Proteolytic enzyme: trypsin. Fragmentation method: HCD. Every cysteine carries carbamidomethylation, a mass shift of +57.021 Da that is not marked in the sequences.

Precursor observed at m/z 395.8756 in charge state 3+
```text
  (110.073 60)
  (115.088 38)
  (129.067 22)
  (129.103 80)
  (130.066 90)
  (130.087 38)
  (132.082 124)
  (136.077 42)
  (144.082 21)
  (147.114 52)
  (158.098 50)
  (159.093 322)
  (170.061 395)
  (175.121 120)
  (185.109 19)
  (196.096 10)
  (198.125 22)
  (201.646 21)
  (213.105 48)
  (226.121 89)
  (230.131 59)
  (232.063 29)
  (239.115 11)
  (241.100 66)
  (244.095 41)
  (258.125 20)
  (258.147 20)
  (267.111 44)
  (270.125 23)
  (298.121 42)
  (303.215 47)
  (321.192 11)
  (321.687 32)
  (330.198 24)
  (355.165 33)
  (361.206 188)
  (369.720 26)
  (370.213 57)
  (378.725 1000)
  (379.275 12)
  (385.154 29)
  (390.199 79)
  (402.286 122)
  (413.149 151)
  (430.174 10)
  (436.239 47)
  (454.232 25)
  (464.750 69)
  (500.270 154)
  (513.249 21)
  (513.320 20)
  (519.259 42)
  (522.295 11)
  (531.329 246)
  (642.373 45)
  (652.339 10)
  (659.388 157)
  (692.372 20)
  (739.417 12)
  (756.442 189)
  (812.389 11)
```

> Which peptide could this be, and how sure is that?
* WAGDPQEVKR | very strong, 99%

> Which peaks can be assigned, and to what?
129.067 internal-AG; 159.093 immonium W; 175.121 y1; 198.125 internal-PQ-CO; 201.646 y3²⁺; 226.121 internal-PQ; 230.131 a2; 244.095 internal-AGD; 258.125 b2; 303.215 y2; 321.192 y5-H2O²⁺; 321.687 y5-NH3²⁺; 330.198 y5²⁺; 355.165 internal-PQE; 369.720 y6-H2O²⁺; 370.213 y6-NH3²⁺; 378.725 y6²⁺; 390.199 parent-NH3³⁺; 402.286 y3; 430.174 b4; 436.239 y7²⁺; 454.232 internal-PQEV; 464.750 y8²⁺; 500.270 y9²⁺; 513.320 y4-H2O; 531.329 y4; 659.388 y5; 739.417 y6-NH3; 756.442 y6

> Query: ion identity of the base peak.
m/z 378.725 is assigned as y6²⁺, that is, the last 6 residues (PQEVKR), charge 2+.

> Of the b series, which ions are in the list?
b2 and b4.

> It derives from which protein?
2-5A-dependent ribonuclease (RNASEL, Q05823), residues 510 to 519.